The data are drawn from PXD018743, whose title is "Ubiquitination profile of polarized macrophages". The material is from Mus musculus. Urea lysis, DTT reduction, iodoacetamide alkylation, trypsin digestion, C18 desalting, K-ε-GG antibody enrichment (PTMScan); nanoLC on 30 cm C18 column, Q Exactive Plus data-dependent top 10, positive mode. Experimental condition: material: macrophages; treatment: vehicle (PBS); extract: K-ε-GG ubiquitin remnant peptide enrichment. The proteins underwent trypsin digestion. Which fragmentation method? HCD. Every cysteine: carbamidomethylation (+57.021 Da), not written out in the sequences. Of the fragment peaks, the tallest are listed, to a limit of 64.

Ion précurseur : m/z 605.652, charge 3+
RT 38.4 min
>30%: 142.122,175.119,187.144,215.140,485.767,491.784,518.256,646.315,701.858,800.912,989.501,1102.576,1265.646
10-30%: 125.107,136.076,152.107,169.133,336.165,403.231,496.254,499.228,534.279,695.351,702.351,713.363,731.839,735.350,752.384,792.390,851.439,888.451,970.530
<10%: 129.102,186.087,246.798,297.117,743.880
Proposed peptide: LTPTHYLTK[+114.0429]QDVER
Match probability: 0.99
Modifications: a diglycine remnant of ubiquitin on K9 | Molecular formula: C79H127N23O26 | Matched intensity: 70% | Bond coverage: 12 of 13 | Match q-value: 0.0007 | Protein: Dolichyl-diphosphooligosaccharide--protein glycosyltransferase subunit 2 (Rpn2, Q9DBG6) | Residues: 23-36 | Specificity: one end was not made by the enzyme
Peak labels:
- y(12)²⁺, 800.912
- a(2), 187.144
- y(10)²⁺, 701.858
- b(2), 215.140
- y(5), 646.315
- y(9), 1265.646
- y(1), 175.119
- y(4), 518.256
- y(8), 1102.576
- y(7), 989.501
- y(11)²⁺, 752.384
- y(3), 403.231
- Imm-Y, 136.076
- PTHY internal, 499.228
- y(6), 888.451
- PTH internal, 336.165
- y(13)²⁺, 851.439
- b(6), 713.363
- y(12)-NH3²⁺, 792.390
- b(6)-H2O, 695.351
- y(11)-NH3²⁺, 743.880